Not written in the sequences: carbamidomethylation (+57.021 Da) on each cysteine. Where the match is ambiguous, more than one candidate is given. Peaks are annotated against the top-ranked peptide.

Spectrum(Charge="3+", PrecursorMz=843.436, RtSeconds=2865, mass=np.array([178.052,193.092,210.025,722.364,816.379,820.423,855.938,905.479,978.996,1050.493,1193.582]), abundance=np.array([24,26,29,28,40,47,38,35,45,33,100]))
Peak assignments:
1193.58  y13
722.36  y15++
820.42  y17++
855.94  y18++
905.48  y19++
979.00  y20++
What it could be:
#1 LGADNTFVAPVHIGDGAYSGAGAVIR, possible, 60%
#2 anything else, possible, 40%
Precursor neutral mass: 2527.286 Da

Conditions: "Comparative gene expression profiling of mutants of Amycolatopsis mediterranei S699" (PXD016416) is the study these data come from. Organism: Amycolatopsis mediterranei S699. Experimental condition: material: cells. Proteins were subjected to digestion with trypsin. The mass spectrometer used for acquisition was Q Exactive.